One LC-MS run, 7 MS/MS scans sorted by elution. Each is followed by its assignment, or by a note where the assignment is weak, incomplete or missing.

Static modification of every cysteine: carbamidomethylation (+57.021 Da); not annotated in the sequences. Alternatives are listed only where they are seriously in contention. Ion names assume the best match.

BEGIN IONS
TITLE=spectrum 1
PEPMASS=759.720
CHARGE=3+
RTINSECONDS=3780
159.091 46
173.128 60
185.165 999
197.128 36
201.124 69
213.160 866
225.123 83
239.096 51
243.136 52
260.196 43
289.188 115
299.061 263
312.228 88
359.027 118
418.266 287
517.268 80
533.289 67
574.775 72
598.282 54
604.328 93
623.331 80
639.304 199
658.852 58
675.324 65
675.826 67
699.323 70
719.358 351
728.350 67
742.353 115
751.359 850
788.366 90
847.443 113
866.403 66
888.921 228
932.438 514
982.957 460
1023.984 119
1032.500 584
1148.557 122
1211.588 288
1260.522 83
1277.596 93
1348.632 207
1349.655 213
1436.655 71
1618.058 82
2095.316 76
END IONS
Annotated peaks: nothing assigned
Peptide matches: unassigned

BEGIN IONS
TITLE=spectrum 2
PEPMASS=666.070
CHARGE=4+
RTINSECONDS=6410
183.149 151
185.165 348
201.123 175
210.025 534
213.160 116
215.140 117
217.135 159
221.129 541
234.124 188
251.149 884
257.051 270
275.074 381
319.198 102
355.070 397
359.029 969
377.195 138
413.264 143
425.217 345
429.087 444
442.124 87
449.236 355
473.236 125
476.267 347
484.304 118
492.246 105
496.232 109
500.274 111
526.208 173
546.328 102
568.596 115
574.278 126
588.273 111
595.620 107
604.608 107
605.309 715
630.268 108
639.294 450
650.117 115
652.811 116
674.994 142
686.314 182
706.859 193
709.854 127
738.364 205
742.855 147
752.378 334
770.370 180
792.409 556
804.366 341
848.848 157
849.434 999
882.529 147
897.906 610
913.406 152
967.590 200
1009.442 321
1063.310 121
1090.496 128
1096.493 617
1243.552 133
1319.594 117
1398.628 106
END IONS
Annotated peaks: nothing assigned
Peptide matches: no reliable match

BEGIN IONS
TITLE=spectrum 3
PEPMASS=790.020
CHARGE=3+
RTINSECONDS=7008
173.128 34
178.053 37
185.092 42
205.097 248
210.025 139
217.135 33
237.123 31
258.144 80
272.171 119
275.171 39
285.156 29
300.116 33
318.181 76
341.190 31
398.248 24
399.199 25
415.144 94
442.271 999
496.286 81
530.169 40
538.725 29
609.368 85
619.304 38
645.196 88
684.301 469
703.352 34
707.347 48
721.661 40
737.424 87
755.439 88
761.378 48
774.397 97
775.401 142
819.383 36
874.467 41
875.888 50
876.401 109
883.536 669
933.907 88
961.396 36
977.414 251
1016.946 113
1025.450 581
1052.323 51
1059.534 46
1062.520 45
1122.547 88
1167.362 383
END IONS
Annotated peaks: nothing assigned
Peptide matches: no peptide assigned

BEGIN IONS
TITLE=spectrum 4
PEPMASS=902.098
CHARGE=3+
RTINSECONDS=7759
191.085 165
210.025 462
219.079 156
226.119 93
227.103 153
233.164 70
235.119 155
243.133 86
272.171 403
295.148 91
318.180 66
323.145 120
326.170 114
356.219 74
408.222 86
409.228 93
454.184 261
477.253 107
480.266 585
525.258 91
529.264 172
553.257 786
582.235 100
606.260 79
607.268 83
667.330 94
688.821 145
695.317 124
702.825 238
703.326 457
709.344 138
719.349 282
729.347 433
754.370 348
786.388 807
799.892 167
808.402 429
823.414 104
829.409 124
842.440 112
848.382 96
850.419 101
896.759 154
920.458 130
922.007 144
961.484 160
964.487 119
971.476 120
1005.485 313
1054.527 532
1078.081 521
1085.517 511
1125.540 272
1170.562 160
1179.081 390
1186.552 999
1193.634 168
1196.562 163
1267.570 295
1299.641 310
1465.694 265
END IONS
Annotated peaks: nothing assigned
Peptide matches: unassigned

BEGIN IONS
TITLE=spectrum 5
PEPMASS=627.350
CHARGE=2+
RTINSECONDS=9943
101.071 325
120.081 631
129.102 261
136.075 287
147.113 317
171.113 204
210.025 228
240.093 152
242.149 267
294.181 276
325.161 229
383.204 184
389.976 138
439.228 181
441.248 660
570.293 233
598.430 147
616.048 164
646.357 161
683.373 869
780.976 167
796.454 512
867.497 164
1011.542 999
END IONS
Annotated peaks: nothing assigned
Peptide matches: no reliable match

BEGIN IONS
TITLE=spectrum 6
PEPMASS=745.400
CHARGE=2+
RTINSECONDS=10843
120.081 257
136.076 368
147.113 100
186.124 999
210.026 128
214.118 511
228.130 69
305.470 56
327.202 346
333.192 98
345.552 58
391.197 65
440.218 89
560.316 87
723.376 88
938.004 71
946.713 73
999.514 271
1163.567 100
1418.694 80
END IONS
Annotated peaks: nothing assigned
Peptide matches: unassigned

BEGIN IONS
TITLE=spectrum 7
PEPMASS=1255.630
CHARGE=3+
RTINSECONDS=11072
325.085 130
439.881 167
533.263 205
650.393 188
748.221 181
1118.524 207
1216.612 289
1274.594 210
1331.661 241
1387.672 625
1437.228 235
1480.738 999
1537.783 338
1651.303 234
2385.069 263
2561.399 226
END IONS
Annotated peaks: y27(2+) (1480.738), y25(2+) (1387.672), y22(2+) (1216.612), y26(2+) (1437.228), y31-NH3(2+) (1651.303), y10 (1118.524), y5 (533.263)
Peptide matches: {"LFVSSGTLSVNIDGSCQVLAEEVLKVEEIDESAAR": 0.60, "something unlisted": 0.40}

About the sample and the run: Sample from Caenorhabditis elegans. Conditions of this sample: material: whole worms; extract: tryptic digest of worm lysate. Digest: trypsin. Note that the instrument was Q Exactive.